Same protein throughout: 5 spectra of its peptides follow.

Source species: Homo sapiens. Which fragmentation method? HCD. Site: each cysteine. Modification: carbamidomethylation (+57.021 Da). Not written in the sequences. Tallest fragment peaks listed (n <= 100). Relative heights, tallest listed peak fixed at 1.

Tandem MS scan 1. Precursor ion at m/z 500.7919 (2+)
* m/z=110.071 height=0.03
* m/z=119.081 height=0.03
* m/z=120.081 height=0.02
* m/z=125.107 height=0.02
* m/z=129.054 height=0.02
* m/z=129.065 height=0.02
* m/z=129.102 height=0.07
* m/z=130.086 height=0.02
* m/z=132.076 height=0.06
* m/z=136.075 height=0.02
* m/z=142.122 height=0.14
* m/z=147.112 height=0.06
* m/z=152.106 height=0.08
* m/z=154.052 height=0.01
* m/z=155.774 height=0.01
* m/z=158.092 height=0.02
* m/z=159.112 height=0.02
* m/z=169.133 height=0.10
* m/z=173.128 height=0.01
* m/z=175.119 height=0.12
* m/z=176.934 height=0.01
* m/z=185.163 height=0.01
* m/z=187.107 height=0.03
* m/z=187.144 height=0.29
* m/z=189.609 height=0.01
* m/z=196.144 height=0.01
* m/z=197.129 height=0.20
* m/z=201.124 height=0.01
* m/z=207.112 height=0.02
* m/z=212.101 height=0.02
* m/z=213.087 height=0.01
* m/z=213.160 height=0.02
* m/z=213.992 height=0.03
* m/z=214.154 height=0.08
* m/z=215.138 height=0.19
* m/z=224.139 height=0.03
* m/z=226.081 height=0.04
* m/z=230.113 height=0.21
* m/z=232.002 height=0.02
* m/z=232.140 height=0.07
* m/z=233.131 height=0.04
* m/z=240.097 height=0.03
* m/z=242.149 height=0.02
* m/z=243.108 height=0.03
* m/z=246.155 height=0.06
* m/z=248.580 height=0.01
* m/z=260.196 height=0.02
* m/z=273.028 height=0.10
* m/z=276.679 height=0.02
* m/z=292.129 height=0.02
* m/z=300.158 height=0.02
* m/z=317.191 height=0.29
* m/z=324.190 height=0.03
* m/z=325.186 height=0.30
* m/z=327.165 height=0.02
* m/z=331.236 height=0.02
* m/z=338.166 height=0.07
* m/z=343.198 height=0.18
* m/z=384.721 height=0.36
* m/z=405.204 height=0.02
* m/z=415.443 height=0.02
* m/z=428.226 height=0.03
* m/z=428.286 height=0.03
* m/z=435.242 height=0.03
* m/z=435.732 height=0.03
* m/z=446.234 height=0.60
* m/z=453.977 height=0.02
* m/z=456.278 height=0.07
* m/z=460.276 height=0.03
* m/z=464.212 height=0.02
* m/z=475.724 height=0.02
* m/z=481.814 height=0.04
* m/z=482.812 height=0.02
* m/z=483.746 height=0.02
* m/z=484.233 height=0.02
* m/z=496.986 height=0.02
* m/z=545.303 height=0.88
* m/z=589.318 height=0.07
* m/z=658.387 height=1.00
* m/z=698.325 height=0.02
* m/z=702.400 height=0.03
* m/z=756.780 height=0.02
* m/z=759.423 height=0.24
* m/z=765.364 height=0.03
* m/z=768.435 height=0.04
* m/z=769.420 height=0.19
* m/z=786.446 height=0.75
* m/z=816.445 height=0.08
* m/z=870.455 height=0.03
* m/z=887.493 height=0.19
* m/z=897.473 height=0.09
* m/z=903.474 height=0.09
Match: LTQLVEAAR [99%]
Annotated peaks:
158.092: y1-NH3
175.119: y1
185.163: internal-LV-CO
187.144: a2
197.129: b2-H2O
212.101: internal-TQ-H2O
213.160: internal-LV
214.154: internal-QL-CO
215.138: b2
230.113: internal-TQ
242.149: internal-QL
246.155: y2
317.191: y3
325.186: b3-H2O
343.198: b3
384.721: y7-H2O(2+)
428.226: y4-H2O
428.286: a4
435.242: y8-H2O(2+)
435.732: y8-NH3(2+)
446.234: y4
456.278: b4
545.303: y5
658.387: y6
768.435: y7-H2O
769.420: y7-NH3
786.446: y7
887.493: y8

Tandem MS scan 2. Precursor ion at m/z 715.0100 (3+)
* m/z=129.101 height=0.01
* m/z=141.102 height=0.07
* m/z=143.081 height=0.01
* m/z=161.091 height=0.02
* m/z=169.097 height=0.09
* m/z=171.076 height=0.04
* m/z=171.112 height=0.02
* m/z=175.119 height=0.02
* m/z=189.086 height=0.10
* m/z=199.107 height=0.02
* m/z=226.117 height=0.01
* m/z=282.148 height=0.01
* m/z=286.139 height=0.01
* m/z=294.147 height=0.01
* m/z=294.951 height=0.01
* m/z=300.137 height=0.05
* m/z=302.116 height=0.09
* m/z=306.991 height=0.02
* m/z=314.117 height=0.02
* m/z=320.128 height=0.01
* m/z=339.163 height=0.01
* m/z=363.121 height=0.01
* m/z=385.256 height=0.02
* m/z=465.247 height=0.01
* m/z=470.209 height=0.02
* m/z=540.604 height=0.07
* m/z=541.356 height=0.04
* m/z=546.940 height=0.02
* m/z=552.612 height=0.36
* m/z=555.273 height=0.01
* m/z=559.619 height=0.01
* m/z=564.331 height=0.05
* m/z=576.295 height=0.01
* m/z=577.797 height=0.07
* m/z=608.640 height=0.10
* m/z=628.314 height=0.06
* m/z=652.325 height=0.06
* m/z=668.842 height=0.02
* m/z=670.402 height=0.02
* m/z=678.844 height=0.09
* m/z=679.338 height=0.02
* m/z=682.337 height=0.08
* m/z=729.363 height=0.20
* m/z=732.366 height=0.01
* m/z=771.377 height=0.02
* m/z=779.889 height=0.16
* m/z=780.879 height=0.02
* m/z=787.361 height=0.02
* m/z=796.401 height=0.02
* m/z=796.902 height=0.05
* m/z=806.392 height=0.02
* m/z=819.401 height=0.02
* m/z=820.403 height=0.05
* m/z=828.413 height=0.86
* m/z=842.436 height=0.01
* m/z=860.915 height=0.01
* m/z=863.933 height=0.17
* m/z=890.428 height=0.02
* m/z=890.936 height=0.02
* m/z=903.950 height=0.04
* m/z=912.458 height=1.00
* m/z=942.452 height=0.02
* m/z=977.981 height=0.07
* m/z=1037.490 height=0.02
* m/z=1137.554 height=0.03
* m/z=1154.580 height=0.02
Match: TSMPAPTTTTPEEEERPLR [90%]
Annotated peaks:
141.102: internal-PA-CO
161.091: a2
169.097: internal-PA
171.076: b2-H2O
171.112: internal-PT-CO
175.119: y1
189.086: b2
199.107: internal-PT
300.137: internal-MPA
302.116: b3-H2O
320.128: b3
385.256: y3
470.209: b5-H2O
541.356: y4
577.797: y9(2+)
608.640: y16(3+)
628.314: y10(2+)
652.325: y17(3+)
670.402: y5
678.844: y11(2+)
729.363: y12(2+)
771.377: y13-NH3(2+)
779.889: y13(2+)
787.361: b8
828.413: y14(2+)
863.933: y15(2+)
903.950: y16-NH3(2+)
912.458: y16(2+)
977.981: y17(2+)
1137.554: y9-NH3
1154.580: y9

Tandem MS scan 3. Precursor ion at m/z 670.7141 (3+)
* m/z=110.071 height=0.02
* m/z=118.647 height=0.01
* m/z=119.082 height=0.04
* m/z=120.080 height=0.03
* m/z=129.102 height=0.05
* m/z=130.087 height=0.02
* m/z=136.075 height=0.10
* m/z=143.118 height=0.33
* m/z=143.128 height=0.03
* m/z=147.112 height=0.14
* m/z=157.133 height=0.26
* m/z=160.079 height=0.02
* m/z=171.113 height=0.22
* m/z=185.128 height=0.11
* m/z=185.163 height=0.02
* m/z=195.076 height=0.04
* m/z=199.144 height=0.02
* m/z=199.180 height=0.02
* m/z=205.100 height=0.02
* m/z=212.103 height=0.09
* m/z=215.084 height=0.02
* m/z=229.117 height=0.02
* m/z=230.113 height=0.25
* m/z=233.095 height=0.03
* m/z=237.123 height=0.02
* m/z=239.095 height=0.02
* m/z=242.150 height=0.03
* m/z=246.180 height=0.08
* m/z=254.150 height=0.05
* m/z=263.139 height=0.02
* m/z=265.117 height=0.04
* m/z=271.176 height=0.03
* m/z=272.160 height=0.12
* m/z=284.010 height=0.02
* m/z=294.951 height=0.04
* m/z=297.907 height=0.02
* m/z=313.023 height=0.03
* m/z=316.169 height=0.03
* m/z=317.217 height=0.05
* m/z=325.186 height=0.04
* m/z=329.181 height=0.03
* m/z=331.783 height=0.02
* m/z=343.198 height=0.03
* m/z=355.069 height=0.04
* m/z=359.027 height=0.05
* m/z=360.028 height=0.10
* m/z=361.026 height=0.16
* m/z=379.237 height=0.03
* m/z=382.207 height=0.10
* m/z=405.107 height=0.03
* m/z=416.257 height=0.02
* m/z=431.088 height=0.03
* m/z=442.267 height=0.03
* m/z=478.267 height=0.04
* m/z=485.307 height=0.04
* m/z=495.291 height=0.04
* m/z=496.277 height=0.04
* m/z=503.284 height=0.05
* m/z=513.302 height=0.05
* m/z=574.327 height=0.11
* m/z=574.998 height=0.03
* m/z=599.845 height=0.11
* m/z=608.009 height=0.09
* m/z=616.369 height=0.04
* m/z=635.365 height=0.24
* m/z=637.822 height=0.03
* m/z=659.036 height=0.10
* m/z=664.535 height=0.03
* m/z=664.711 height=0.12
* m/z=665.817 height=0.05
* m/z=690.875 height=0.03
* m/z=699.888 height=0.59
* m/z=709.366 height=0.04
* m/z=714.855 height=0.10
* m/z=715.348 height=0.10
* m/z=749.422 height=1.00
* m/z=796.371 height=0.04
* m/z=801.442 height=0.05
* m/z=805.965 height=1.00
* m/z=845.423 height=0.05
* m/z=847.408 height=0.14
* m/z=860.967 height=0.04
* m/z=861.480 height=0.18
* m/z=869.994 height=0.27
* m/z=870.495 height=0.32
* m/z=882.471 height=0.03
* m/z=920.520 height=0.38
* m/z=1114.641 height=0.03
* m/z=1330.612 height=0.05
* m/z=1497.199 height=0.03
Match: GLTQLVEAARGLGQLGEAVK [99%]
Annotated peaks:
129.102: y1-H2O
130.087: y1-NH3
143.118: a2
147.112: y1
171.113: b2
212.103: internal-TQ-H2O
229.117: internal-VE
230.113: internal-TQ
242.150: internal-QL
246.180: y2
254.150: b3-H2O
272.160: b3
317.217: y3
325.186: internal-LTQ-H2O
343.198: internal-LTQ
382.207: b4-H2O
442.267: internal-TQLV
485.307: a5
495.291: b5-H2O
496.277: b5-NH3
503.284: y5
513.302: b5
599.845: y12(2+)
616.369: y6
635.365: y13(2+)
664.711: parent-H2O(3+)
690.875: y14-H2O(2+)
699.888: y14(2+)
749.422: y15(2+)
801.442: y8
805.965: y16(2+)
861.480: y17-NH3(2+)
869.994: y17(2+)
870.495: y17(2+) 13C
920.520: y18(2+)

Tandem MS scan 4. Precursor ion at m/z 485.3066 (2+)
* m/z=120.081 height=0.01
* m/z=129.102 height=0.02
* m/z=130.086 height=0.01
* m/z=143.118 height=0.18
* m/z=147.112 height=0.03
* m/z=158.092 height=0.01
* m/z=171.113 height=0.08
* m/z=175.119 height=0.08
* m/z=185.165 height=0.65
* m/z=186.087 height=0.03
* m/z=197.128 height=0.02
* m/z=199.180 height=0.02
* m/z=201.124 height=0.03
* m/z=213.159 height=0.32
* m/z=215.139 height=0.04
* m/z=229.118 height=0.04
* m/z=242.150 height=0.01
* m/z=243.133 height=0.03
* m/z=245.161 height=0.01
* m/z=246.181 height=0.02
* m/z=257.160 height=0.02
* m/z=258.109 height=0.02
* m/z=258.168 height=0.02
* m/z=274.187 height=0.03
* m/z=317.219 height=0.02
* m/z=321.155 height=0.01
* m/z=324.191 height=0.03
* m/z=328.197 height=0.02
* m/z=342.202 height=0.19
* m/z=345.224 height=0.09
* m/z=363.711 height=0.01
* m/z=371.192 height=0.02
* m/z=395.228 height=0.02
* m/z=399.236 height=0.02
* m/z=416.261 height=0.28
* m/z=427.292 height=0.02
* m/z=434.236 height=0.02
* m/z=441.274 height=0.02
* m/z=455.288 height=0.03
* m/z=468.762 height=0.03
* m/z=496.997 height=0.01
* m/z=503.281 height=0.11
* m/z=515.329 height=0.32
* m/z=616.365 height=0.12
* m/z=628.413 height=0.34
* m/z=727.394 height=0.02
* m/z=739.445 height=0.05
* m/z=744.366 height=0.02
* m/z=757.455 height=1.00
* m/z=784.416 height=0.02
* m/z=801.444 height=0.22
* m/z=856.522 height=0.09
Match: LVELVAAVR [99%]
Annotated peaks:
143.118: internal-VA-CO
158.092: y1-NH3
171.113: internal-VA
175.119: y1
185.165: a2
201.124: internal-VE-CO
213.159: b2
215.139: internal-EL-CO
229.118: internal-VE
242.150: internal-VAA
243.133: internal-EL
257.160: y2-NH3
258.168: y5(2+)
274.187: y2
324.191: b3-H2O
328.197: y3-NH3
342.202: b3
345.224: y3
399.236: y4-NH3
416.261: y4
427.292: a4
455.288: b4
515.329: y5
628.413: y6
739.445: y7-H2O
757.455: y7
856.522: y8

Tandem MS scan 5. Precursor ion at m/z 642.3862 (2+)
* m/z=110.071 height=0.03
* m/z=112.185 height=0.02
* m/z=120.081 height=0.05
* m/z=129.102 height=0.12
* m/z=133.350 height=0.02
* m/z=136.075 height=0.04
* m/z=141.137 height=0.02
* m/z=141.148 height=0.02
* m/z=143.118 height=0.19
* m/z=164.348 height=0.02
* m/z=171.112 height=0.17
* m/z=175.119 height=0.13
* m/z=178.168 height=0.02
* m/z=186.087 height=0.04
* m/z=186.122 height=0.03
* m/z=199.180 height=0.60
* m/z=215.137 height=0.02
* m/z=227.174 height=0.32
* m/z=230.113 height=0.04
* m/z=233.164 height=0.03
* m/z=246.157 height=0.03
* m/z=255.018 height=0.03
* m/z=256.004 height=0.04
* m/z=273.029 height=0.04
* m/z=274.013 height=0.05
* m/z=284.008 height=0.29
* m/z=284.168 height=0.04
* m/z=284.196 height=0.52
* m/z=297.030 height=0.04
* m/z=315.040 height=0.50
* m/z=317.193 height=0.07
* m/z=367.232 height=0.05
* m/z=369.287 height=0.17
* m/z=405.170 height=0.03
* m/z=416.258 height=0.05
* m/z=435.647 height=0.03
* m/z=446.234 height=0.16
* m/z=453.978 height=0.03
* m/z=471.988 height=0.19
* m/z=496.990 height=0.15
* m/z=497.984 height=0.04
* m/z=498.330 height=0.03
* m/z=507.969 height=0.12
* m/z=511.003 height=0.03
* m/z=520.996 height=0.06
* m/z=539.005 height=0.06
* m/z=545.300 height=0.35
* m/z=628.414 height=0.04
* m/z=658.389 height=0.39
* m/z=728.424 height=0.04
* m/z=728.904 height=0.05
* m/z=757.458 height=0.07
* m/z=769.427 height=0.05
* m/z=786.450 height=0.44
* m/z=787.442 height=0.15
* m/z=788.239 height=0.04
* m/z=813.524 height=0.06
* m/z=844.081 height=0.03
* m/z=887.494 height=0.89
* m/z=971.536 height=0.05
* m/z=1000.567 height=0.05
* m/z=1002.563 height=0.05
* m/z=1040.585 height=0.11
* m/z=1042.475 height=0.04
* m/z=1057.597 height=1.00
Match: LLGLTQLVEAAR [99%]
Annotated peaks:
143.118: internal-LG-CO
171.112: internal-LG
175.119: y1
199.180: a2
215.137: internal-LT
227.174: b2
230.113: internal-TQ
246.157: y2
284.196: b3
317.193: y3
446.234: y4
498.330: b5
545.300: y5
658.389: y6
769.427: y7-NH3
786.450: y7
887.494: y8
1000.567: y9
1040.585: y10-NH3
1057.597: y10

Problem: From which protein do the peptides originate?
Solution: Soluble scavenger receptor cysteine-rich domain-containing protein SSC5D (SSC5D, A1L4H1).